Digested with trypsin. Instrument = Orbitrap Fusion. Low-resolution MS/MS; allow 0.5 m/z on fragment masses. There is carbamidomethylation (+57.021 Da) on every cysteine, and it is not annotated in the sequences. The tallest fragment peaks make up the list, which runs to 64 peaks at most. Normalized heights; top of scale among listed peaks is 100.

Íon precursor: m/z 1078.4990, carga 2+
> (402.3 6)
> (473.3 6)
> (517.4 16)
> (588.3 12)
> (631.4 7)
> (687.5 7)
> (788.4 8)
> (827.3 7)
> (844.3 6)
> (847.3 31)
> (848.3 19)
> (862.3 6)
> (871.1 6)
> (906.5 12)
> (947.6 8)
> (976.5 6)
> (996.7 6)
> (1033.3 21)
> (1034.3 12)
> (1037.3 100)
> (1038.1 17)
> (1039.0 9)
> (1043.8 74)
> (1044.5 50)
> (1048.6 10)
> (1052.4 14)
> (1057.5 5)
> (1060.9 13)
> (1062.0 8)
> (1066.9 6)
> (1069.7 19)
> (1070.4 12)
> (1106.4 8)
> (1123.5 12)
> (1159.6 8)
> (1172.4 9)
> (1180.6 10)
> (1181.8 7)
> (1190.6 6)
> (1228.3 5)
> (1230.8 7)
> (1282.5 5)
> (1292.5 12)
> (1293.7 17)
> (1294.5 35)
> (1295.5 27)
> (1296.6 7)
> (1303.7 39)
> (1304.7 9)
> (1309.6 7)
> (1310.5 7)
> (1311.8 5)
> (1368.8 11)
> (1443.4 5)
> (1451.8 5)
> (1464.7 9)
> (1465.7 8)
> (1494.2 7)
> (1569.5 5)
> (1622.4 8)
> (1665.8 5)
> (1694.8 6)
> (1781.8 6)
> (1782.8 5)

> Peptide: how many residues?
Peptide length = 18 residues.

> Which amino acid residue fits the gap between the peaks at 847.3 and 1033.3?
Measured gap 186.0 versus residue mass 186.1: a match to tryptophan (W).

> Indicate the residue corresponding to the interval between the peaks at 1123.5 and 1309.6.
The residue mass of tryptophan (W) is 186.1, which matches the gap of 186.1.

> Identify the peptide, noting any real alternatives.
DFSIDNGINFWCVADNIR
Certainty: 99%

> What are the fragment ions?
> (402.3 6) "y(3)"
> (473.3 6) "n/a"
> (517.4 16) "y(4)"
> (588.3 12) "y(5)"
> (631.4 7) "n/a"
> (687.5 7) "y(6)"
> (788.4 8) "n/a"
> (827.3 7) "n/a"
> (844.3 6) "b(8)-H2O"
> (847.3 31) "y(7)"
> (848.3 19) "y(7) isotope"
> (862.3 6) "b(8)"
> (871.1 6) "n/a"
> (906.5 12) "n/a"
> (947.6 8) "y(16) 2+"
> (976.5 6) "b(9)"
> (996.7 6) "n/a"
> (1033.3 21) "y(8)"
> (1034.3 12) "y(8) isotope"
> (1037.3 100) "n/a"
> (1038.1 17) "n/a"
> (1039.0 9) "n/a"
> (1043.8 74) "n/a"
> (1044.5 50) "n/a"
> (1048.6 10) "n/a"
> (1052.4 14) "n/a"
> (1057.5 5) "n/a"
> (1060.9 13) "n/a"
> (1062.0 8) "n/a"
> (1066.9 6) "n/a"
> (1069.7 19) "precursor-H2O 2+"
> (1070.4 12) "n/a"
> (1106.4 8) "b(10)-NH3"
> (1123.5 12) "b(10)"
> (1159.6 8) "n/a"
> (1172.4 9) "n/a"
> (1180.6 10) "y(9)"
> (1181.8 7) "y(9) isotope"
> (1190.6 6) "n/a"
> (1228.3 5) "n/a"
> (1230.8 7) "n/a"
> (1282.5 5) "n/a"
> (1292.5 12) "b(11)-NH3"
> (1293.7 17) "n/a"
> (1294.5 35) "y(10)"
> (1295.5 27) "y(10) isotope"
> (1296.6 7) "n/a"
> (1303.7 39) "n/a"
> (1304.7 9) "n/a"
> (1309.6 7) "b(11)"
> (1310.5 7) "b(11) isotope"
> (1311.8 5) "n/a"
> (1368.8 11) "n/a"
> (1443.4 5) "n/a"
> (1451.8 5) "n/a"
> (1464.7 9) "y(12)"
> (1465.7 8) "y(12) isotope"
> (1494.2 7) "n/a"
> (1569.5 5) "n/a"
> (1622.4 8) "n/a"
> (1665.8 5) "n/a"
> (1694.8 6) "n/a"
> (1781.8 6) "n/a"
> (1782.8 5) "n/a"

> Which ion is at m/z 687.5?
m/z 687.5 corresponds to y(6), i.e. the last 6 residues (VADNIR), charge 1+.

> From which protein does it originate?
Aspartate-semialdehyde dehydrogenase (asd, A0ABT5UM82), residues 295 to 312.

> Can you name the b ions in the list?
b8, b9, b10 and b11.